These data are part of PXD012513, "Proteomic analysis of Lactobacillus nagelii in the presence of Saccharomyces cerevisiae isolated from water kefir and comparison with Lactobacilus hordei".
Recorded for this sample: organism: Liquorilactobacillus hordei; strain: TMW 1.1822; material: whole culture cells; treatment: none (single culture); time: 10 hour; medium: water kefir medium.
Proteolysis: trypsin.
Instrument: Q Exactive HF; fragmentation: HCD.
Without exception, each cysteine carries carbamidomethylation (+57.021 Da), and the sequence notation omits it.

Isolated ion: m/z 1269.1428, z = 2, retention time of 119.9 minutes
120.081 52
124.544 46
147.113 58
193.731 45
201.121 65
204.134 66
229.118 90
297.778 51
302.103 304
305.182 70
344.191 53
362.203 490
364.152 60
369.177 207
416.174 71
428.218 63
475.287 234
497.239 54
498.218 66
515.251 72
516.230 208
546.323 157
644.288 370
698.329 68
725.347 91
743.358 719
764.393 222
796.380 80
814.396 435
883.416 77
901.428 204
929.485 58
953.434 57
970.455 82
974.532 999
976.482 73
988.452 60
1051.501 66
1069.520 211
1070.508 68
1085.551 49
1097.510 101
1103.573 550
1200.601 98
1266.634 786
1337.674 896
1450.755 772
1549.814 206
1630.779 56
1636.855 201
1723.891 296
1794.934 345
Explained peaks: 147.11 y1 +K, 204.13 y2 +G, 305.18 y3 +T, 362.20 y4 +G, 475.29 y5 +I, 546.32 y6 +A, 764.39 y7 +W(diox), 974.53 y9 +PI, 1103.57 y10 +E, 1266.63 y11 +Y, 1337.67 y12 +A, 1450.76 y13 +I, 1549.81 y14 +V, 1636.86 y15 +S, 1723.89 y16 +S, 1794.93 y17 +A, 229.12 b2 +DL, 516.23 b5 +SAE, 644.29 b6 +Q, 743.36 b7 +V, 814.40 b8 +A, 901.43 b9 +S, 988.45 b10 +S, 1200.60 b12 +VI, 344.19 y4-H2O, 369.18 b4-H2O, 498.22 b5-H2O, 725.35 b7-H2O, 796.38 b8-H2O, 883.42 b9-H2O, 970.46 b10-H2O, 1069.52 b11-H2O, 1070.51 b11-NH3, 201.12 a2, 364.15 internal AYE, 416.17 internal SAEQ
Best match: DLSAEQVASSVIAYEPIW(diox)AIGTGK 90%
Calculated monoisotopic mass: 2536.2697 Da; Share of listed intensity explained: 89%; Source protein: Triosephosphate isomerase (tpiA, A0A3S6QSM0); Position in protein: 153-176; Measured neutral mass: 2536.271 Da; Residues whose order the peaks leave open: D1-L2, S3-E5, P16-I17